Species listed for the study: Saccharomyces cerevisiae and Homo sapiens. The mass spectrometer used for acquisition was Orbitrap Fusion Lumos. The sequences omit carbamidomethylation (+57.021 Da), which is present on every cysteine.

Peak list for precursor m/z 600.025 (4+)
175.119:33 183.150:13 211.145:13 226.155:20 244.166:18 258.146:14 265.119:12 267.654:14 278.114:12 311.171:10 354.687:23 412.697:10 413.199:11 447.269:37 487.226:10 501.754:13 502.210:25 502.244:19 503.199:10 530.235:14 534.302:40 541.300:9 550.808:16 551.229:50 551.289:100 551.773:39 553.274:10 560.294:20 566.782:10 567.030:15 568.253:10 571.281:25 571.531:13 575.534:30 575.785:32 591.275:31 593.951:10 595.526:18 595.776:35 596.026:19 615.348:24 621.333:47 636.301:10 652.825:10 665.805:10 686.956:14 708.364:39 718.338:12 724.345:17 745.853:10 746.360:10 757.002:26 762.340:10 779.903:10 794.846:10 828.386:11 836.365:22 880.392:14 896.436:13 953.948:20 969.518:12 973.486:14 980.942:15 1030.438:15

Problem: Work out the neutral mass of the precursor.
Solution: By the relation M = (m/z − 1.00728) × 4, M is 2396.071 Da.

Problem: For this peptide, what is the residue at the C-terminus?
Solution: Residue: arginine (R).

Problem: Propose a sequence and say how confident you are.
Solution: KPLTTSGFHHS[+79.9663]EEGTSSSGSKR, fairly high, 95%

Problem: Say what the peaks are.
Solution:
m/z 175.119: y1
m/z 183.150: internal-PL-CO
m/z 211.145: internal-PL
m/z 226.155: b2
m/z 267.654: y5^2
m/z 311.171: y6^2
m/z 354.687: y7^2
m/z 447.269: y4
m/z 530.235: b14^3
m/z 534.302: y5
m/z 575.534: precursor-H3PO4^4
m/z 575.785: precursor-H3PO4^4 M+1
m/z 595.526: precursor-H2O^4
m/z 595.776: precursor-NH3^4
m/z 596.026: precursor-NH3^4 M+1
m/z 621.333: y6
m/z 652.825: b12-H3PO4^2
m/z 665.805: y13-H3PO4^2
m/z 686.956: y19^3
m/z 708.364: y7
m/z 745.853: b14-H3PO4^2
m/z 746.360: b14-H3PO4^2 M+1
m/z 757.002: y21^3
m/z 794.846: b14^2
m/z 836.365: b15-H2O^2
m/z 969.518: b9
m/z 980.942: y19-H3PO4^2

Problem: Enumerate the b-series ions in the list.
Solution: b2, b9 and b14.

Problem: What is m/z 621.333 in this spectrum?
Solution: m/z 621.333 = y6; the last 6 residues (SSGSKR), charge 1+.